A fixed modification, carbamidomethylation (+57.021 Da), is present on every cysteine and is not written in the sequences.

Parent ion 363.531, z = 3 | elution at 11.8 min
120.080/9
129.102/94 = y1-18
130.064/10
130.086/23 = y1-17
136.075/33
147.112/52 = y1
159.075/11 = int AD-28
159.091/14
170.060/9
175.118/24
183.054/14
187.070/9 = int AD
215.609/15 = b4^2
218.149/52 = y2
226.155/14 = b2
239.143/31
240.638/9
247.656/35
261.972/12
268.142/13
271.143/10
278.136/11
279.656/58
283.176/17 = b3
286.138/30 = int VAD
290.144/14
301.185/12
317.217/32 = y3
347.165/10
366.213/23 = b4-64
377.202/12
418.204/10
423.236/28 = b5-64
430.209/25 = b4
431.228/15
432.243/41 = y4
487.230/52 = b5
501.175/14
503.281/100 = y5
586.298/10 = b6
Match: KPGM[+15.9949]GVADVAK 99%
Modifications: oxidation on M4; Molecular formula: C46H81N13O15S; Monoisotopic mass: 1087.5696 Da; Matched intensity: 62%; Bond coverage: 9 of 10; Organism: Caenorhabditis elegans; Neutral mass: 1087.571 Da; Order not fixed by the main ion series: K1-P2

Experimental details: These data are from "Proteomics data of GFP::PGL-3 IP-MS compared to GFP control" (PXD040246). The biological material was derived from Caenorhabditis elegans. Conditions of this sample: material: embryos; treatment: heat stress (26 °C); extract: GFP-Trap immunoprecipitation. The sample was digested using trypsin. Mass spectrometer: Orbitrap Exploris 480. Fragmentation method: HCD.